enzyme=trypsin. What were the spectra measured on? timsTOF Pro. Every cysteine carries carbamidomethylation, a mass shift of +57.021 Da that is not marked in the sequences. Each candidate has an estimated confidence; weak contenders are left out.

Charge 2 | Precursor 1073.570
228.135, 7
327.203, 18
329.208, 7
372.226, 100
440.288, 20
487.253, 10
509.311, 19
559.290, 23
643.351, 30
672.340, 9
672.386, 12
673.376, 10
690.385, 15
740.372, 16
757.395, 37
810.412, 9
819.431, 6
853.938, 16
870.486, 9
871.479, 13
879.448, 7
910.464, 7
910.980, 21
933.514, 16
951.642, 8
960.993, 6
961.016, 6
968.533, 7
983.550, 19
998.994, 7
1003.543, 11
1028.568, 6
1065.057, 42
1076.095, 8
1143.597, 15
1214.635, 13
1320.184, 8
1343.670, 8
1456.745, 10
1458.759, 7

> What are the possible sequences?
NIVLSYLEACLINRDPQK [99%]

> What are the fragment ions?
228.135 = b2+, 327.203 = b3+, 372.226 = y3+, 440.288 = b4+, 487.253 = y4+, 509.311 = b5-H2O+, 643.351 = y5+, 672.340 = y11++, 690.385 = b6+, 740.372 = y6-NH3+, 757.395 = y6+, 810.412 = y13++, 853.938 = y14++, 870.486 = y7+, 879.448 = b15-NH3++, 910.464 = y15++, 983.550 = y8+, 1003.543 = b9+, 1065.057 = p-NH3++, 1143.597 = y9+, 1214.635 = y10+, 1343.670 = y11+, 1456.745 = y12+